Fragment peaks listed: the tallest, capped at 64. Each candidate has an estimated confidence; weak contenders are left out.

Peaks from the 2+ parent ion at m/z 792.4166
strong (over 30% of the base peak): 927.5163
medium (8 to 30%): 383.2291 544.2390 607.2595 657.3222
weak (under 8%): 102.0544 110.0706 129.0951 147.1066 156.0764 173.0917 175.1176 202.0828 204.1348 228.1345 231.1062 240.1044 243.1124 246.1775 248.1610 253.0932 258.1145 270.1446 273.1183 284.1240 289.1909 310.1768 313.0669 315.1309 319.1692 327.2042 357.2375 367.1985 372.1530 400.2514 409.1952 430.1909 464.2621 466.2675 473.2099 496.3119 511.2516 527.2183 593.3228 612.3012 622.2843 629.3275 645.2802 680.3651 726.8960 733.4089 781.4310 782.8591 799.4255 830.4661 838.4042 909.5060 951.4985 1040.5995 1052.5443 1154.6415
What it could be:
#1 ATEQNIPPGTVIDTK (high, 99%)
Modified residues: none; Elemental formula: C68H114N18O25; Error: -1.0 ppm; Matched intensity: 53%; Species: Heligmosomoides polygyrus; Order not fixed by the main ion series: A1-T2, E3-Q4, G9-D13, T14-K15
Fragment annotation:
102.0544 → E immonium
173.0917 → b2
228.1345 → internal NI
248.1610 → y2
284.1240 → b3-H2O
372.1530 → internal EQN
430.1909 → b4
464.2621 → y9²⁺
544.2390 → b5
629.3275 → a6
657.3222 → b6
733.4089 → y7
830.4661 → y8
909.5060 → y9-H2O
927.5163 → y9
1040.5995 → y10
1154.6415 → y11

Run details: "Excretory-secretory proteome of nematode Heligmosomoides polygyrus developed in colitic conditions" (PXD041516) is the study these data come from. The sample material stems from Heligmosomoides polygyrus bakeri. The proteins were cleaved with trypsin. The instrument was LTQ Orbitrap Elite.